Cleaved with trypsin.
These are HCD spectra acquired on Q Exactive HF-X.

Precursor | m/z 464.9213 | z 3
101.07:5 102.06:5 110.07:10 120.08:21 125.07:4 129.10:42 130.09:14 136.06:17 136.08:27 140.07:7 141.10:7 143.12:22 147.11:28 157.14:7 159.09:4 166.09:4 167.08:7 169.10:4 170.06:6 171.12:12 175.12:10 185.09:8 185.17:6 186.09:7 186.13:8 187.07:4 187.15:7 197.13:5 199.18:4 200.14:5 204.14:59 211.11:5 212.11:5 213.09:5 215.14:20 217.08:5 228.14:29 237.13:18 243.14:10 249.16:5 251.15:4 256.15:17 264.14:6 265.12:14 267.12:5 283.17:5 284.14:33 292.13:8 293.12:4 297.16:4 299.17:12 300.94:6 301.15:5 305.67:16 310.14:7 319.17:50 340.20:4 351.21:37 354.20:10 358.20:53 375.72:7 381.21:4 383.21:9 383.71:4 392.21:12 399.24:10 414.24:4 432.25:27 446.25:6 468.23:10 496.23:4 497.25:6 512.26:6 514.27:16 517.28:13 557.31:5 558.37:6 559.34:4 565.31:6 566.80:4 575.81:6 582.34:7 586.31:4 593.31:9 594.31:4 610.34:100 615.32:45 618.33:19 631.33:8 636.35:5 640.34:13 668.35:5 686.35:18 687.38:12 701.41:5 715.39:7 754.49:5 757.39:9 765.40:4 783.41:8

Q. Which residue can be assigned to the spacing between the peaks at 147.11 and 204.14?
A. It works out to 57.03, which fits glycine (G) (residue mass 57.02).

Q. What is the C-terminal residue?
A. Lysine [K].

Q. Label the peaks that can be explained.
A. y1 +K at 147.11; y2 +G at 204.14; y3 +F at 351.21; y4 +Y at 514.27; y5 +T at 615.32; y6 +A at 686.35; y7 +P at 783.41; y7^2 at 392.21; y10^2 +RPN at 575.81; y11^2 +E at 640.34; b2 +LE at 243.14; b3 +R at 399.24; b5 +PN at 610.34; b5^2 at 305.67; b6^2 +P at 354.20; y1-H2O at 129.10; y1-NH3 at 130.09; y2-H2O at 186.13; y4-NH3 at 497.25; y6-H2O at 668.35; y7-H2O at 765.40; y7-H2O^2 at 383.21; y10-H2O^2 at 566.80; y11-H2O^2 at 631.33; b5-NH3 at 593.31; b5-NH3^2 at 297.16; b7-NH3^2 at 381.21; a2 at 215.14; a5 at 582.34; internal PA-CO at 141.10; internal PA at 169.10; internal PN at 212.11; internal TY-CO at 237.13; internal TY at 265.12; E immonium at 102.06; F immonium at 120.08; Y immonium at 136.08

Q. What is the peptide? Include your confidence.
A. LERPNPATYFGK
Est. probability: 99%